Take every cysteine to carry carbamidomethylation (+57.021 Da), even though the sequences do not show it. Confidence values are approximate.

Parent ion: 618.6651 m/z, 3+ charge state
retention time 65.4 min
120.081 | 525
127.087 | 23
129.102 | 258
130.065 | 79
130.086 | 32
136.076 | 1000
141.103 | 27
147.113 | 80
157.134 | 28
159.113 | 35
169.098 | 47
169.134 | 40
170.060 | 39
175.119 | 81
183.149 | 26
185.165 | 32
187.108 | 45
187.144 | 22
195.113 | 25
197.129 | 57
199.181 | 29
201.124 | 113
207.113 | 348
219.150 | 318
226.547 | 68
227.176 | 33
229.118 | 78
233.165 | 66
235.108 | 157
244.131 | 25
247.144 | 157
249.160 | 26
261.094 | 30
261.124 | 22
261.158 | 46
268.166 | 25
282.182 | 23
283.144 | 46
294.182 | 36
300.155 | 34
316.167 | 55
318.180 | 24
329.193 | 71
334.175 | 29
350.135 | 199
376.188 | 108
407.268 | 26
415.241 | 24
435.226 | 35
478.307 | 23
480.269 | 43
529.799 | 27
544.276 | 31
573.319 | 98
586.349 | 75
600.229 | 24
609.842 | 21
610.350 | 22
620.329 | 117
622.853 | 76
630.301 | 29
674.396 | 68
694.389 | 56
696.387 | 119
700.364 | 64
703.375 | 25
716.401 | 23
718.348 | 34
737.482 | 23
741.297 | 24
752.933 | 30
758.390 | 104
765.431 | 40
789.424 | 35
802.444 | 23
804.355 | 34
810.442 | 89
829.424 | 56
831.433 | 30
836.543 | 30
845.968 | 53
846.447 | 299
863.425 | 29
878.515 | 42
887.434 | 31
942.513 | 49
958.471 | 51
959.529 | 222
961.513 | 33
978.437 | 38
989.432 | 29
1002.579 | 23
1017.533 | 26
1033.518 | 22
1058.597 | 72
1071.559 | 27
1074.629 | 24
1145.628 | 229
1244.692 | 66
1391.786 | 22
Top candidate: YADIFVSVLGDENKRK, probability 99%
Mods: none
Mass error: +2.8 ppm
Backbone bonds with an ion: 12 of 15
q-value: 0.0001
Protein match: Ribosome-binding factor A (rbfA, H9UA09)
Protein positions: 50-65
Ions assigned:
120.08  imm F
129.10  y1-H2O
130.09  y1-NH3
136.08  imm Y
147.11  y1
159.11  internal VS-CO
169.10  internal VS-H2O
187.11  internal VS
201.12  internal DI-CO
207.11  a2
219.15  internal FV-CO
229.12  internal DI
235.11  b2
247.14  internal FV
300.16  internal ADI
316.17  internal FVS-H2O
334.18  internal FVS
350.14  b3
376.19  internal DIF
480.27  y8++
529.80  y9++
573.32  y10++
622.85  y11++
674.40  y5
696.39  y12++
752.93  y13++
789.42  y6
810.44  y14++
829.42  y7-NH3
845.97  y15++
846.45  y7
959.53  y8
1058.60  y9
1145.63  y10
1244.69  y11

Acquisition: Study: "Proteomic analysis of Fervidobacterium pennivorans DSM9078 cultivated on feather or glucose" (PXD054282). The biological material was derived from Fervidobacterium pennivorans DSM 9078. The sample: strain: DSM 9078; genome: CP003260. Proteolytic enzyme: trypsin. Acquisition was done on Orbitrap Exploris 480.